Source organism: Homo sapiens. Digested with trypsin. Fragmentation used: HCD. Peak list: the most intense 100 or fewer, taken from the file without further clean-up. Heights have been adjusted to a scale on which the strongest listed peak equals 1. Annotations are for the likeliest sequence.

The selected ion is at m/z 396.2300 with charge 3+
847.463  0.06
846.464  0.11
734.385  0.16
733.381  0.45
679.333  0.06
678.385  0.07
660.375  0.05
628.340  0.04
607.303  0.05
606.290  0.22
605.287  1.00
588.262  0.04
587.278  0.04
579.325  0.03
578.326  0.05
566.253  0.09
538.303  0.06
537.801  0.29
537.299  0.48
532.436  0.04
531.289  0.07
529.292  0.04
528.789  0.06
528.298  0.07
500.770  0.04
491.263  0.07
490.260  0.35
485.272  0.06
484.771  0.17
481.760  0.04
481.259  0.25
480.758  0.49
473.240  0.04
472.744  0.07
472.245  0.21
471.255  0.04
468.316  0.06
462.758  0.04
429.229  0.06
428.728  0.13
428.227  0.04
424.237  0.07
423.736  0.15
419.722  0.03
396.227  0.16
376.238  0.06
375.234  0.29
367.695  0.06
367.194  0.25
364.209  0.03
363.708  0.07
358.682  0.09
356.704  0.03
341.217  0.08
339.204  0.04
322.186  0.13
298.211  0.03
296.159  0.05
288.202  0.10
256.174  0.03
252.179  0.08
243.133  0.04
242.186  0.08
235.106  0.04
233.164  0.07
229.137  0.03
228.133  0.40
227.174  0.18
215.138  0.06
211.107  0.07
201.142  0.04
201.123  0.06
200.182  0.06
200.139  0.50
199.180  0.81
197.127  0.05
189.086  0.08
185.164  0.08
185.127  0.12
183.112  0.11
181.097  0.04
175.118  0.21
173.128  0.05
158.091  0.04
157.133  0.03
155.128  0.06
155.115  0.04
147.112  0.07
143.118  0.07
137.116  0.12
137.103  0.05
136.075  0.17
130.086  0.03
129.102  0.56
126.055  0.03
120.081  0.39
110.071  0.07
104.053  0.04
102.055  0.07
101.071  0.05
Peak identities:
158.091	y1-NH3
173.128	int(SL-CO)
175.118	y1
183.112	int(SL-H2O)
199.180	a2
200.139	int(LN-CO)
200.182	a2 13C
201.123	int(SL)
201.142	int(LN-CO) 13C
227.174	b2
228.133	int(LN)
229.137	int(LN) 13C
242.186	int(LK)
288.202	y2
341.217	b3
358.682	y6-NH3++
367.194	y6++
367.695	y6++ 13C
375.234	y3
376.238	y3 13C
396.227	parent+++
423.736	y7++
424.237	y7++ 13C
471.255	int(NLKN[Deamidated])
472.245	y4-H2O
480.758	y8++
481.259	y8++ 13C
481.760	y8++ 13C2
490.260	y4
491.263	y4 13C
528.298	y9-H2O++
528.789	y9-NH3++
529.292	y9-NH3++ 13C
537.299	y9++
537.801	y9++ 13C
538.303	y9++ 13C2
587.278	y5-H2O
588.262	y5-NH3
605.287	y5
606.290	y5 13C
733.381	y6
734.385	y6 13C
846.464	y7
847.463	y7 13C
Assignment: LLNLKN[Deamidated]DSLR
Confidence in the match: almost certain, 99%
Molecular formula: C51H91N15O17 | Precursor mass error: -3.0 ppm | Backbone bonds with an ion: 9 of 9 | Observed mass: 1185.668 Da